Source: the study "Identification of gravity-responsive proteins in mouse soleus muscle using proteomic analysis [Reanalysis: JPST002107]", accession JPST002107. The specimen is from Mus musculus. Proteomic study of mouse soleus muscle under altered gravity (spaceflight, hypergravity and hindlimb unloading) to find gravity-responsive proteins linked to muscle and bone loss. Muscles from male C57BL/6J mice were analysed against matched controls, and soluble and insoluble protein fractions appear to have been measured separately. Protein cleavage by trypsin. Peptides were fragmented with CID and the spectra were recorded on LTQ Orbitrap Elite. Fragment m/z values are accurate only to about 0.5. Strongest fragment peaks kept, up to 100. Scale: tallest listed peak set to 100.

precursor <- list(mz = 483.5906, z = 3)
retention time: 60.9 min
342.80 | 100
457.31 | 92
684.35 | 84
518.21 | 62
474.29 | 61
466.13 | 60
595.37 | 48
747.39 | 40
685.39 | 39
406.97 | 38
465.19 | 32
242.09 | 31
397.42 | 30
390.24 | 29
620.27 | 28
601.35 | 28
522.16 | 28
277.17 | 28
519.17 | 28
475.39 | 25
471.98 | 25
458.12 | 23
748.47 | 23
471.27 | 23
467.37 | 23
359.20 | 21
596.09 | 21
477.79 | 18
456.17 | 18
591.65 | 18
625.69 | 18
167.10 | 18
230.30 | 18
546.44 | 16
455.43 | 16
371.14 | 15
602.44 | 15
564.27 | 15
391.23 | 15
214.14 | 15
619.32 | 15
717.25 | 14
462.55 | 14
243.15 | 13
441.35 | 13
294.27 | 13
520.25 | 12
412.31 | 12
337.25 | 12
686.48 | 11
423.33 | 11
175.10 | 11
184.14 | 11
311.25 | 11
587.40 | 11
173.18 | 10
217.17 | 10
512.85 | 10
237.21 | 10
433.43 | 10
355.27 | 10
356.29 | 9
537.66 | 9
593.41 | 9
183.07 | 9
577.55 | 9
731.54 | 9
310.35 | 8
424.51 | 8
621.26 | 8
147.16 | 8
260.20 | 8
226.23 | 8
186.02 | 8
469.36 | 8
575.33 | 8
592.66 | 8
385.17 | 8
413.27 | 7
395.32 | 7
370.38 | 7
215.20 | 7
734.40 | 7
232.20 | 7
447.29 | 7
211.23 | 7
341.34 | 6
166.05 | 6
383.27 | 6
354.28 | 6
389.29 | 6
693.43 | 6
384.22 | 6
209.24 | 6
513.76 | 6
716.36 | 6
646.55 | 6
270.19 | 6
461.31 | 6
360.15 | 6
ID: QMFETKPLDALR (secure, 99%)
Chemical formula: C64H105N17O19S; Monoisotopic mass: 1447.7493 Da; Precursor error: +0.4 ppm; Share of listed intensity explained: 40%; Backbone bonds with an ion: 7 of 11; Observed mass: 1447.750 Da
Marked peaks: 175.10 y1; 242.09 b2-H2O; 260.20 b2; 270.19 y2-H2O; 342.80 y6²⁺; 359.20 y3; 360.15 y3 isotope; 383.27 b6²⁺; 397.42 y10³⁺; 406.97 y7²⁺ or b3; 457.31 y8²⁺; 474.29 y4; 475.39 y4 isotope; 477.79 precursor-H2O³⁺; 518.21 b4-H2O; 519.17 b4-H2O isotope; 587.40 y5; 595.37 y10²⁺; 684.35 y6; 685.39 y6 isotope